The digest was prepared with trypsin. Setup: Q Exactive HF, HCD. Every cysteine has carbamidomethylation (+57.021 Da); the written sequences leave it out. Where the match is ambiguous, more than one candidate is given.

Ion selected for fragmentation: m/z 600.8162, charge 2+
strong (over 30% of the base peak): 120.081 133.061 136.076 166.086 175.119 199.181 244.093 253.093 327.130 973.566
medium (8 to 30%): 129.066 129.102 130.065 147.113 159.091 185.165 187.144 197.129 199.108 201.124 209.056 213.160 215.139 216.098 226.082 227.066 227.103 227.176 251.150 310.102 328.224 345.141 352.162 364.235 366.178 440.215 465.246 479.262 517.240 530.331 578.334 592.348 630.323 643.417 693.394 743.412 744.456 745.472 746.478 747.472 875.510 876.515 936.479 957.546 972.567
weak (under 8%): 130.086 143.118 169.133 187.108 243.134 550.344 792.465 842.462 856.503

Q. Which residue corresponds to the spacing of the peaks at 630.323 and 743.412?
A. Gap 113.089: leucine or isoleucine (L/I), residue mass 113.084.

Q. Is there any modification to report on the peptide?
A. None.

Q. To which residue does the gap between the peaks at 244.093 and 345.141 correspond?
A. Gap: 101.048 | Match: threonine (T) | Residue mass: 101.048

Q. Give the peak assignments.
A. 120.081 imm(F) | 166.086 y(1) | 216.098 a(2) | 226.082 b(2)-H2O | 227.066 b(2)-NH3 | 244.093 b(2) | 327.130 b(3)-H2O | 328.224 int(TII) | 345.141 b(3) | 352.162 int(HDV) | 364.235 int(ILH) | 366.178 int(LHD) | 440.215 b(4)-H2O | 465.246 int(LHDV) | 479.262 int(ILHD) | 517.240 y(4) | 630.323 y(5) | 743.412 y(6) | 856.503 y(7) | 936.479 b(8) | 957.546 y(8)

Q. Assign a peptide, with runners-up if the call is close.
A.
#1 DQTIILHDVF (0.99)

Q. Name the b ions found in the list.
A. b2, b3 and b8.

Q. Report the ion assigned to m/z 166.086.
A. The ion y(1) accounts for m/z 166.086: the last residue (F), charge 1+.

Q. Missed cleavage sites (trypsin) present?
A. No site was missed.

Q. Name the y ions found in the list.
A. y1, y4, y5, y6, y7 and y8.